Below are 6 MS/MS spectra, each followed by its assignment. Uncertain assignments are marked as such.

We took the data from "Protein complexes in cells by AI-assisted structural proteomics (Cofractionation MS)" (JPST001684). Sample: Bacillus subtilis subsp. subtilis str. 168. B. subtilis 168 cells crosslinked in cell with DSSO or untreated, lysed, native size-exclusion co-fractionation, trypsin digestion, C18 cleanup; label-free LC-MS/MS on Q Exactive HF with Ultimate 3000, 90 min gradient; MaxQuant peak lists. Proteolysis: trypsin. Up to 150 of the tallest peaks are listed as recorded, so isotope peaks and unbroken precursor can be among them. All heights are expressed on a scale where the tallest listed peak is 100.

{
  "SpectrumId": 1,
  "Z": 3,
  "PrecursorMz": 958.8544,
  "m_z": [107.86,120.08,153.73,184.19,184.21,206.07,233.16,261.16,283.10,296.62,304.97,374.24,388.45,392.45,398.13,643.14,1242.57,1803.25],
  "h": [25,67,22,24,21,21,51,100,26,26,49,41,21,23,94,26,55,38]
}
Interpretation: not identified

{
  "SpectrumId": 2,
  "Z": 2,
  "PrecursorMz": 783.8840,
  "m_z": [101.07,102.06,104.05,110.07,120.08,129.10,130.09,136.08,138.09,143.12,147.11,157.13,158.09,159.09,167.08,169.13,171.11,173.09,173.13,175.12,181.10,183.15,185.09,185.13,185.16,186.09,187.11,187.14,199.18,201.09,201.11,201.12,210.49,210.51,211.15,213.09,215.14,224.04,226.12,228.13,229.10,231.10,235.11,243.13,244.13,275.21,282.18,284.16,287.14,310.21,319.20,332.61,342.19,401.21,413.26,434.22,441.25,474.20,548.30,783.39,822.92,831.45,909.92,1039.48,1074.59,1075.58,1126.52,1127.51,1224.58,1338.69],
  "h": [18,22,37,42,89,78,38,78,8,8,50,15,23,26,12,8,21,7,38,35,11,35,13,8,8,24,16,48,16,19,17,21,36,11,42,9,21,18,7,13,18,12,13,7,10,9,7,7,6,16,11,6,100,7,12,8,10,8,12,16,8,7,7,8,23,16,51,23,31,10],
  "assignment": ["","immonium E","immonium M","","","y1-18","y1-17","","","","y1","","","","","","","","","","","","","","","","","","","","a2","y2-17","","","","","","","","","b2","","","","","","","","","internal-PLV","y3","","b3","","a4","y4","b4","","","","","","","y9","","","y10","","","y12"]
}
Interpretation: MPLVSMTEMLN[+0.9840]TAK - 95%
Calculated mass: 1565.7503 Da
Intensity explained: 33%
Backbone bonds with an ion: 7 of 13

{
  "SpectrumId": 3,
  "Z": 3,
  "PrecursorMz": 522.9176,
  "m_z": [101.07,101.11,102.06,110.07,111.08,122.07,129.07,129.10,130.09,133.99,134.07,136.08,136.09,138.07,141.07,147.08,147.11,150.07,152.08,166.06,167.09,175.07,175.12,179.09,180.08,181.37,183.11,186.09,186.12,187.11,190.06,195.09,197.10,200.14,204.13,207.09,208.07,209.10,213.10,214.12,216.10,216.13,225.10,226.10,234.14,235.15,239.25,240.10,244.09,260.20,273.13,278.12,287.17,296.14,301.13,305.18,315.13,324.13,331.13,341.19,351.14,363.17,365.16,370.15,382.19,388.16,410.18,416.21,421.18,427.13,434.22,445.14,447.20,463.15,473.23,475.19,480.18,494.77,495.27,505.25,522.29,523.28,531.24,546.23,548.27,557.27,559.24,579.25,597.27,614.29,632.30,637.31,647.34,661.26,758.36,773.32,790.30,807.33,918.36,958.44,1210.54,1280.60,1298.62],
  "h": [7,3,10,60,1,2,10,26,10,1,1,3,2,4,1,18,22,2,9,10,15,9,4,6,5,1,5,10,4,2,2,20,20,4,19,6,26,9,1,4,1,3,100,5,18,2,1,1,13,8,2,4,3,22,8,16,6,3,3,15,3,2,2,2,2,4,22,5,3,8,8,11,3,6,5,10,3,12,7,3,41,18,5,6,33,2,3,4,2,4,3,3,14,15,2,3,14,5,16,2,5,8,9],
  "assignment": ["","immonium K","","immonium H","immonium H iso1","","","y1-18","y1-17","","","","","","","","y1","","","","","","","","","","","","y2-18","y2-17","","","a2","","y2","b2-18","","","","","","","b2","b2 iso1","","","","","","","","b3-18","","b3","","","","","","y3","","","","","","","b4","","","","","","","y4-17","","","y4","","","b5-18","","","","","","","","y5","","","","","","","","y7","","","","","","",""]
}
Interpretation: SHANIGTIGHVDHGK, carrying an aluminium ion in place of three protons (+23.958 Da) at an undetermined site - 90%

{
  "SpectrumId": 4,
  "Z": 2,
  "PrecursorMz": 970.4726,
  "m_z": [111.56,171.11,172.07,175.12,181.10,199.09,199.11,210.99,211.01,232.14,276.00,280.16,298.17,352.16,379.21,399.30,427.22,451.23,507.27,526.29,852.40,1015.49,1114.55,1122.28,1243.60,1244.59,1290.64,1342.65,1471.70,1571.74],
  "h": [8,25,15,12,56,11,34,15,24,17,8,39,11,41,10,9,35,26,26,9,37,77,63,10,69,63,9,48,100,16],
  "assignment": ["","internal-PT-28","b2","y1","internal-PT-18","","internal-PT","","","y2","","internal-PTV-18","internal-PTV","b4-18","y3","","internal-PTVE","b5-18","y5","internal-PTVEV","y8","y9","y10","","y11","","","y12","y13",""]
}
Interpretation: GNPTVEVEVYTE[+14.0157]TGAFGR - 85% or something else - 15%
Calculated mass: 1938.9323 Da
Intensity explained: 81%
Backbone bonds with an ion: 11 of 17

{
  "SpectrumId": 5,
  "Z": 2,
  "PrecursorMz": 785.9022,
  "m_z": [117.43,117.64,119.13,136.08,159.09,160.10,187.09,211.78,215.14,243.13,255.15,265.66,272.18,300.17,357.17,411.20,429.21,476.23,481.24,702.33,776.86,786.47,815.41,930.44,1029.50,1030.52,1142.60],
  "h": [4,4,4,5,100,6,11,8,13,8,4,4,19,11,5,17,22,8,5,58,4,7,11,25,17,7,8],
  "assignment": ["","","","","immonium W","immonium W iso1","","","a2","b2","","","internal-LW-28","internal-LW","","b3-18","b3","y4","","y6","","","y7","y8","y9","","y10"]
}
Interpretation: ELWLVDIPEGE[+14.0157]EK - 45% or ELWLVDIPEGEE[+14.0157]K - 45% or something else - 10%

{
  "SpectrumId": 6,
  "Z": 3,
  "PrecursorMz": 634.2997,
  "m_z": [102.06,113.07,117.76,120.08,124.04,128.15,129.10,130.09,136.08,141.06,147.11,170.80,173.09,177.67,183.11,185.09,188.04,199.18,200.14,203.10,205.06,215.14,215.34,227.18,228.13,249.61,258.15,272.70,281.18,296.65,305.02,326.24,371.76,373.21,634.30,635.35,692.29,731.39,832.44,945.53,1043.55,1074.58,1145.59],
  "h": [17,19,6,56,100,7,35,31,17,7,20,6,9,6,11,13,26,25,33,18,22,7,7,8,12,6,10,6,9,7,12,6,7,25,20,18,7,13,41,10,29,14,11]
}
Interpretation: unidentified